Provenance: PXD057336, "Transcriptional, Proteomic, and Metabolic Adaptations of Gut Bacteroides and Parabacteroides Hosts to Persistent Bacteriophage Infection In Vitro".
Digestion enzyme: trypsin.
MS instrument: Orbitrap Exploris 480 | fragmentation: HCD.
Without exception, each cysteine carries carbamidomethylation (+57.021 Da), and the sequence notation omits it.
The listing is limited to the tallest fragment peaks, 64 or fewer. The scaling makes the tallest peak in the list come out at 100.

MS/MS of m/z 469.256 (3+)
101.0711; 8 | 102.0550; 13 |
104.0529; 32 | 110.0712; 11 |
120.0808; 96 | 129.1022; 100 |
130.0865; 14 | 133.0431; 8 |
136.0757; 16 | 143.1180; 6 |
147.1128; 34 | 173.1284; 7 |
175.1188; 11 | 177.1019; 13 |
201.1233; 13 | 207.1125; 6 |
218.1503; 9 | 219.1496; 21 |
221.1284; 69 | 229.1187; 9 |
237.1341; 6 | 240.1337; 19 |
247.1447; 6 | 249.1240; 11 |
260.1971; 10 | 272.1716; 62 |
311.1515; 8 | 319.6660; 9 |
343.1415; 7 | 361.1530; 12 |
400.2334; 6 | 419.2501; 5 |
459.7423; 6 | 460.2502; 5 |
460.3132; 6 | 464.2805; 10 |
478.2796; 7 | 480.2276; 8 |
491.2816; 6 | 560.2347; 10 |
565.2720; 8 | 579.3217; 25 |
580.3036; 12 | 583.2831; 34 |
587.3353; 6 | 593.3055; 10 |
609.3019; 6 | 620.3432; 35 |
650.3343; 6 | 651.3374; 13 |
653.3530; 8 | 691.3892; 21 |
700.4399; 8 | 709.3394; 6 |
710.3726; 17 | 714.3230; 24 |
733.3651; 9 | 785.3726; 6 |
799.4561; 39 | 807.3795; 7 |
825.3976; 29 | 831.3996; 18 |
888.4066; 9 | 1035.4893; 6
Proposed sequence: TFTEKPELELAK
Confidence: good, 90%
Theoretical neutral mass: 1404.7500 Da
Share of listed intensity explained: 42%
Backbone bonds with an ion: 5 of 11
Labelled peaks:
101.0711; 8 (unassigned) | 102.0550; 13 (imm E) |
104.0529; 32 (unassigned) | 110.0712; 11 (unassigned) |
120.0808; 96 (imm F) | 129.1022; 100 (y1-H2O) |
130.0865; 14 (y1-NH3) | 133.0431; 8 (unassigned) |
136.0757; 16 (unassigned) | 143.1180; 6 (unassigned) |
147.1128; 34 (y1) | 173.1284; 7 (unassigned) |
175.1188; 11 (unassigned) | 177.1019; 13 (unassigned) |
201.1233; 13 (y2-NH3) | 207.1125; 6 (unassigned) |
218.1503; 9 (y2) | 219.1496; 21 (unassigned) |
221.1284; 69 (a2) | 229.1187; 9 (unassigned) |
237.1341; 6 (unassigned) | 240.1337; 19 (unassigned) |
247.1447; 6 (unassigned) | 249.1240; 11 (b2) |
260.1971; 10 (unassigned) | 272.1716; 62 (unassigned) |
311.1515; 8 (unassigned) | 319.6660; 9 (unassigned) |
343.1415; 7 (unassigned) | 361.1530; 12 (unassigned) |
400.2334; 6 (y7^2+) | 419.2501; 5 (unassigned) |
459.7423; 6 (unassigned) | 460.2502; 5 (unassigned) |
460.3132; 6 (unassigned) | 464.2805; 10 (y8^2+) |
478.2796; 7 (unassigned) | 480.2276; 8 (unassigned) |
491.2816; 6 (unassigned) | 560.2347; 10 (unassigned) |
565.2720; 8 (unassigned) | 579.3217; 25 (y10^2+) |
580.3036; 12 (unassigned) | 583.2831; 34 (unassigned) |
587.3353; 6 (unassigned) | 593.3055; 10 (unassigned) |
609.3019; 6 (unassigned) | 620.3432; 35 (unassigned) |
650.3343; 6 (unassigned) | 651.3374; 13 (unassigned) |
653.3530; 8 (int. PELELA) | 691.3892; 21 (unassigned) |
700.4399; 8 (unassigned) | 709.3394; 6 (unassigned) |
710.3726; 17 (unassigned) | 714.3230; 24 (unassigned) |
733.3651; 9 (unassigned) | 785.3726; 6 (unassigned) |
799.4561; 39 (y7) | 807.3795; 7 (unassigned) |
825.3976; 29 (unassigned) | 831.3996; 18 (unassigned) |
888.4066; 9 (unassigned) | 1035.4893; 6 (unassigned)